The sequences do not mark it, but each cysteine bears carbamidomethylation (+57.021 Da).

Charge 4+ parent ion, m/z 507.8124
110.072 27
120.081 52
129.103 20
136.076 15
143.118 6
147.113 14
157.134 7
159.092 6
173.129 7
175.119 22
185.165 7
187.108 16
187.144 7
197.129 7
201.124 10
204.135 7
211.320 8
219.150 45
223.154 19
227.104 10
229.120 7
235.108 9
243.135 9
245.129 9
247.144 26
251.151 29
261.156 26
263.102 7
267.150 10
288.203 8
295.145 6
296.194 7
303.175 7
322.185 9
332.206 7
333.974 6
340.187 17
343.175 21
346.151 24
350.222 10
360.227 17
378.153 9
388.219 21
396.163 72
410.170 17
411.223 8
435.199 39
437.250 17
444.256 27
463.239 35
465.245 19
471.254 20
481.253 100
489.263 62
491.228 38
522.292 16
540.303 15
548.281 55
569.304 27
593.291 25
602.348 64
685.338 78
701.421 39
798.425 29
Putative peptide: HIVLKPPTIVTQVIEVNK
Est. probability: 0.90
Mods: none
Formula: C94H162N24O25
Calculated monoisotopic mass: 2027.2143 Da
Explained intensity: 25%
Bond coverage: 8 of 17
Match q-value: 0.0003
Protein match: Collagen alpha-3(VI) chain (COL6A3, P12111)
Matched peaks:
110.072 27 H immonium
120.081 52 ?
129.103 20 y1-H2O
136.076 15 ?
143.118 6 ?
147.113 14 y1
157.134 7 ?
159.092 6 ?
173.129 7 ?
175.119 22 ?
185.165 7 ?
187.108 16 ?
187.144 7 ?
197.129 7 ?
201.124 10 ?
204.135 7 ?
211.320 8 ?
219.150 45 ?
223.154 19 a2
227.104 10 ?
229.120 7 ?
235.108 9 ?
243.135 9 ?
245.129 9 ?
247.144 26 ?
251.151 29 b2
261.156 26 y2
263.102 7 ?
267.150 10 ?
288.203 8 ?
295.145 6 ?
296.194 7 ?
303.175 7 ?
322.185 9 ?
332.206 7 b3-H2O
333.974 6 ?
340.187 17 ?
343.175 21 ?
346.151 24 ?
350.222 10 b3
360.227 17 y3
378.153 9 ?
388.219 21 ?
396.163 72 ?
410.170 17 ?
411.223 8 ?
435.199 39 ?
437.250 17 ?
444.256 27 ?
463.239 35 ?
465.245 19 ?
471.254 20 y4-H2O
481.253 100 ?
489.263 62 y4
491.228 38 ?
522.292 16 ?
540.303 15 ?
548.281 55 ?
569.304 27 ?
593.291 25 ?
602.348 64 y5
685.338 78 ?
701.421 39 y6
798.425 29 ?

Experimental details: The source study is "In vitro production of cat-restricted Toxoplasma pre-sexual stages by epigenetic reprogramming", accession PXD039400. The study covers Homo sapiens and Toxoplasma gondii RH. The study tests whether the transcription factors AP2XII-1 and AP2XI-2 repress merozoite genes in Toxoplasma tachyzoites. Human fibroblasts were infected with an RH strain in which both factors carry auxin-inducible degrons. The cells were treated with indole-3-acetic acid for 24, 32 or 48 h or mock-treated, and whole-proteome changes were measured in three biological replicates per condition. Infected human fibroblasts were lysed in cell lysis buffer. Proteins were stacked on a NuPAGE gel and digested in-gel with trypsin. NanoLC-MS/MS used a 200 cm µPAC column, a 360-min gradient and a Q Exactive HF. Sample details: strain: RH AP2XII-1 mAID / AP2XI-2 mAID; material: infected human foreskin fibroblast cells; genotype: AP2XII-1 and AP2XI-2 conditional double knockdown (auxin-inducible degron); treatment: indole-3-acetic acid (AP2 depletion); time: 48 h; medium: DMEM with 10% fetal bovine serum. Digestion protease: trypsin. Instrument: Q Exactive HF.